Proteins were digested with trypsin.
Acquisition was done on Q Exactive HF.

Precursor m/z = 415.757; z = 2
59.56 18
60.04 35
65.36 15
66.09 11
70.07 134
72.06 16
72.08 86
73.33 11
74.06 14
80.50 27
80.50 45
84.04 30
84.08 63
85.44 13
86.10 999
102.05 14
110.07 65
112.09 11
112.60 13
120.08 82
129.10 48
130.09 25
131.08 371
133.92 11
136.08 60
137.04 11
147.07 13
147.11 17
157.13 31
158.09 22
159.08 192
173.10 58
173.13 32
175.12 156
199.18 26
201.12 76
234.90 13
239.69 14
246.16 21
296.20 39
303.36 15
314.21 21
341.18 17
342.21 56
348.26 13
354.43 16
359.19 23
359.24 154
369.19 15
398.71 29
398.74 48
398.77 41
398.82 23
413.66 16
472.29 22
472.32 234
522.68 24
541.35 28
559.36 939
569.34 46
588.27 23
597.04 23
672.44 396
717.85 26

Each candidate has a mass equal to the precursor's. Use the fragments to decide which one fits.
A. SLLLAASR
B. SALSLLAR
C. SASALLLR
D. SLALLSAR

(B)
b and y ion matches: 3 for A, 8 for B, 3 for C and 4 for D.

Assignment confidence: very strong, 99%
Fragment matches:
60.04 a1
86.10 Imm-L/I
112.09 Imm-R-NH3
131.08 a2
158.09 y1-NH3
159.08 b2
173.13 internal LS-CO
175.12 y1
201.12 internal LS
246.16 y2
296.20 internal LSL-H2O
314.21 internal LSL
341.18 b4-H2O
342.21 y3-NH3
359.19 b4
359.24 y3
472.32 y4
541.35 y5-H2O
559.36 y5
672.44 y6